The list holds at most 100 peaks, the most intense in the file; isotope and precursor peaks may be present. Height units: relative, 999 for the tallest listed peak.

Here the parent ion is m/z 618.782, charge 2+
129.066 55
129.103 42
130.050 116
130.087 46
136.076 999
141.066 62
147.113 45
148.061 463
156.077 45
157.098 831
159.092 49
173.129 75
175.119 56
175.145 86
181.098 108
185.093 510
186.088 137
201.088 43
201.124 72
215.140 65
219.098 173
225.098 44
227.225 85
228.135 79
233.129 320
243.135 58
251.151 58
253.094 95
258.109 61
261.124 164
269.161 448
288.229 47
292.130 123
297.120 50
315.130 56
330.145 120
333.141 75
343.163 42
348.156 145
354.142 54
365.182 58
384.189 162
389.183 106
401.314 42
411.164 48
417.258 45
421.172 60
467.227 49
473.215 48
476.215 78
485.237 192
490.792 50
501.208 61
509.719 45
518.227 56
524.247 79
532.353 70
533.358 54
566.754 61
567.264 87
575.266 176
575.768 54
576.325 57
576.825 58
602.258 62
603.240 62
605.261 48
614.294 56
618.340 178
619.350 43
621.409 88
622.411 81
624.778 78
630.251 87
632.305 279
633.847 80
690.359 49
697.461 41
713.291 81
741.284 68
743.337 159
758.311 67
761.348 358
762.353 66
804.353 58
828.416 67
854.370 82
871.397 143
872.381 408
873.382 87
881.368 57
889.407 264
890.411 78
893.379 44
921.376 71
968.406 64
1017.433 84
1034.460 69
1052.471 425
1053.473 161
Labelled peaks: 269.161: y2 +HL, 384.189: y3 +D, 485.237: y4 +T, 632.305: y5 +F, 761.348: y6 +E, 889.407: y7 +Q, 1052.471: y8 +Y, 575.266: y9^2 +P, 185.093: b2 +SP, 348.156: b3 +Y, 476.215: b4 +Q, 605.261: b5 +E, 968.406: b8 +FTD, 251.151: y2-H2O, 467.227: y4-H2O, 614.294: y5-H2O, 743.337: y6-H2O, 871.397: y7-H2O, 872.381: y7-NH3, 1034.460: y8-H2O, 518.227: y8-NH3^2, 566.754: y9-NH3^2, 330.145: b3-H2O, 157.098: a2, 225.098: internal-DH-CO, 233.129: internal-PY-CO, 253.094: internal-DH, 258.109: internal-QE, 261.124: internal-PY, 292.130: internal-YQ, 354.142: internal-TDH, 389.183: internal-PYQ, 421.172: internal-YQE, 501.208: internal-FTDH, 136.076: imm(Y), 575.768: y9^2 iso1, 762.353: y6 iso1, 873.382: y7-NH3 iso1, 890.411: y7 iso1, 1053.473: y8 iso1
Sequence: SPYQEFTDHL (prob. 0.99)
Mods: none
Molecular formula: C56H77N13O19
Bond coverage: 8 of 9
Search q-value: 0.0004
Protein match: Small ribosomal subunit protein uS5 (rps2, Q6NWC3)
Protein positions: 250-259
Measured neutral mass: 1235.549 Da
Order taken from the database: H9-L10

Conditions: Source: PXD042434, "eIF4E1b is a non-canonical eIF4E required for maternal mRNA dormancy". Source species: Danio rerio. The digesting enzyme was trypsin. Ion dissociation was performed by HCD.